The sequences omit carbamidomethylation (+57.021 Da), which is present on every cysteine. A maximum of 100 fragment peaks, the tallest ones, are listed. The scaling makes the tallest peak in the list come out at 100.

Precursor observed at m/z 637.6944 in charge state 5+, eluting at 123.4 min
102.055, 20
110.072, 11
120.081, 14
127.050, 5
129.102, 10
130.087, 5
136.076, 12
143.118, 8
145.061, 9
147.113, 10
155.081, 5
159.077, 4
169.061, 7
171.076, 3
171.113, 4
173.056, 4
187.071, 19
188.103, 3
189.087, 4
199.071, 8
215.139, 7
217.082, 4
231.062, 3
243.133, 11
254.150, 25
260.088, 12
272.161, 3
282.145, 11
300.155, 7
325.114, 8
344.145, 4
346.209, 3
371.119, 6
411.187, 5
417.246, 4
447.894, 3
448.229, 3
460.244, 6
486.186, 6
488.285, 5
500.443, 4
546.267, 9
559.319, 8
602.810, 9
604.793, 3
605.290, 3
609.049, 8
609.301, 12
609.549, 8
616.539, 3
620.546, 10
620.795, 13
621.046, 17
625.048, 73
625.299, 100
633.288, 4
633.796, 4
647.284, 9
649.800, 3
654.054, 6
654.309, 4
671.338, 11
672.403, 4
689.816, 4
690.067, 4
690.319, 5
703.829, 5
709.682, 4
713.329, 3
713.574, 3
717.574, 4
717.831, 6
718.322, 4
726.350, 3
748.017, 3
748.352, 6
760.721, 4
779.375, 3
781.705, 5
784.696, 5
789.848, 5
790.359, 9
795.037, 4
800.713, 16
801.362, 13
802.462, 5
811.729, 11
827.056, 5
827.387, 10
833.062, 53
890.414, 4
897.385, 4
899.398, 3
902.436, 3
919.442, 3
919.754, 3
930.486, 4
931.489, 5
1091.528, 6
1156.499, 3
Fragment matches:
147.113 → y1
417.246 → y4
460.244 → y8^2
1091.528 → y10
546.267 → y10^2
602.810 → y11^2
671.338 → y12^2
447.894 → y12^3
709.682 → y18^3
748.017 → y19^3
781.705 → y20^3
800.713 → y21^3
833.062 → y22^3
890.414 → y24^3
187.071 → b2
300.155 → b3
129.102 → y1-H2O
130.087 → y1-NH3
169.061 → b2-H2O
282.145 → b3-H2O
411.187 → b4-H2O
102.055 → a1
159.077 → a2
272.161 → a3
260.088 → int SGD
486.186 → int PGTDD
110.072 → H immonium
120.081 → F immonium
136.076 → Y immonium
448.229 → y12^3 iso1
748.352 → y19^3 iso1
Likeliest peptide: EGIESGDPGTDDGRFYFHLGDAM(ox)QRVGNK (0.99)
Mods: oxidation on M23
Theoretical neutral mass: 3183.4316 Da
Precursor error: +1.3 ppm
Cleavages seen: 14 of 28
Protein's organism: Homo sapiens
Observed mass: 3183.436 Da
Order not shown by the fragments: E1-G2, E4-S5, G6-D7, D12-F17, G20-D21, A22-R25, V26-N28

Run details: Sample: Homo sapiens. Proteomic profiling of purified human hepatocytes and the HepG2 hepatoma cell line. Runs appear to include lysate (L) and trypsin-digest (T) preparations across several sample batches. The sample: method: Q Exactive, LC-MS/MS. The enzyme used for digestion was trypsin. Fragmentation was done with HCD.